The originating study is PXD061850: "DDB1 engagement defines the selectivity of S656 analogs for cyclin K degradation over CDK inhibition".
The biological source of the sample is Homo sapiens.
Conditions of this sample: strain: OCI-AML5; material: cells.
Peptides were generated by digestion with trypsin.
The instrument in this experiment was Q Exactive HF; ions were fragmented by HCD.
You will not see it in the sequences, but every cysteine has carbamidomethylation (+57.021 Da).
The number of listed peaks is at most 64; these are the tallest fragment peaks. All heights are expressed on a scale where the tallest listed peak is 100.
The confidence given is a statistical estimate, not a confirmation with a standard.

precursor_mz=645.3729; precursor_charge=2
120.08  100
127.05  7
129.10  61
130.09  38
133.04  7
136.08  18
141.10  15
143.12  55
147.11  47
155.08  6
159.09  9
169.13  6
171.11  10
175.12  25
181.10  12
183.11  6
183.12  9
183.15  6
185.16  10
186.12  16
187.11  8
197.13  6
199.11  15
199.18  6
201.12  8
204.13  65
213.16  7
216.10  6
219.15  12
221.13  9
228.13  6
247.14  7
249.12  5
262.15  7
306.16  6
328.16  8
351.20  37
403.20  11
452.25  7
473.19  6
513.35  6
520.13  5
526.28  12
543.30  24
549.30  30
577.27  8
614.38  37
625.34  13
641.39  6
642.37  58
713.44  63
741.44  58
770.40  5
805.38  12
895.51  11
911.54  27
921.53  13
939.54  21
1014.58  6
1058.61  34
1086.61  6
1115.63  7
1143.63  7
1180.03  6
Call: (+26.02)-RFVNVVPTFGK [medium]
Observed mass: 1288.731 Da
Fragment matches: 120.08 = imm F, 204.13 = y2, 713.44 = a6, 129.10 = y1-H2O, 642.37 = b5, 741.44 = b6, 147.11 = y1, 130.09 = y1-NH3, 351.20 = y3, 614.38 = a5, 1058.61 = a9, 549.30 = y5, 911.54 = a8, 543.30 = b4, 939.54 = b8, 186.12 = y2-H2O, 199.11 = int. PT, 625.34 = b5-NH3, 921.53 = b8-H2O, 181.10 = int. PT-H2O, 526.28 = b4-NH3, 219.15 = int. FV-CO, 403.20 = int. PTFG, 171.11 = int. PT-CO, 183.12 = b1, 221.13 = int. TF-CO, 187.11 = y2-NH3, 1115.63 = a10, 452.25 = y4, 247.14 = int. FV, 1143.63 = b10, 169.13 = int. VP-CO, 197.13 = int. VP, 1086.61 = b9, 249.12 = int. TF